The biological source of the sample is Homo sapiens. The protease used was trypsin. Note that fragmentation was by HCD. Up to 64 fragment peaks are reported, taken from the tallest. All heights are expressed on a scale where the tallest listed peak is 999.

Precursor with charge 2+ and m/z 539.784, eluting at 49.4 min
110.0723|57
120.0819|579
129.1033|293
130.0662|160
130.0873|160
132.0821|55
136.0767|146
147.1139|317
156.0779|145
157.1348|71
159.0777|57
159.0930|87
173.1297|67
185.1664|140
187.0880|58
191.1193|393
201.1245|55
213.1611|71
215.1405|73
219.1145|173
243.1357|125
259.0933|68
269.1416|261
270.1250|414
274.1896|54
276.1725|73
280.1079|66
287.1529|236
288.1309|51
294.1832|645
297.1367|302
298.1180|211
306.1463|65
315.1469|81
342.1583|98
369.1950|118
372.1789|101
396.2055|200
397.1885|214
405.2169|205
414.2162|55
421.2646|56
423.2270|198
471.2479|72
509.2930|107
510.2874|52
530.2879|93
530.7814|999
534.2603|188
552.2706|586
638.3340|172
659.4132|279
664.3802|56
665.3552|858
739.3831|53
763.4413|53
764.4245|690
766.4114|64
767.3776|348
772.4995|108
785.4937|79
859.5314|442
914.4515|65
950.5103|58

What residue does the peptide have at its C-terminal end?
Lysine, written K.

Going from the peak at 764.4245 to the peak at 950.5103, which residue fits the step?
Observed difference: 186.0858. Matching residue: tryptophan (W). Residue mass: 186.0793.

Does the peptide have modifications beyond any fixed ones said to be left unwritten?
Yes; deamidation on Q5.

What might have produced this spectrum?
QWVIQ[Deamidated]EFK - 0.99

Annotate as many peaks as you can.
y1 +K (147.1139), y2 +F (294.1832), y3 +E (423.2270), y4 +Q[Deamidated] (552.2706), y5 +I (665.3552), y6 +V (764.4245), y7 +W (950.5103), b2 +QW (315.1469), b3 +V (414.2162), y1-18 (129.1033), y1-17 (130.0873), y2-18 (276.1725), y3-18 (405.2169), y4-18 (534.2603), b2-18 (297.1367), b2-17 (298.1180), b3-18 (396.2055), b3-17 (397.1885), b4-18 (509.2930), b5-18 (638.3340), b6-18 (767.3776), b7-18 (914.4515), a2 (287.1529), precursor-18^2 (530.7814), int(VI-28) (185.1664), int(VI) (213.1611), int(IQ[Deamidated]-28) (215.1405), int(IQ[Deamidated]) (243.1357), int(Q[Deamidated]E) (259.0933), int(IQ[Deamidated]E) (372.1789), int(VIQ[Deamidated]E) (471.2479), immonium F (120.0819), immonium W (159.0930)

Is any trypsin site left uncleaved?
The peptide contains none.

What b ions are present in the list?
b2 and b3.

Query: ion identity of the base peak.
m/z 530.7814, ion precursor-18^2, the whole peptide after loss of water.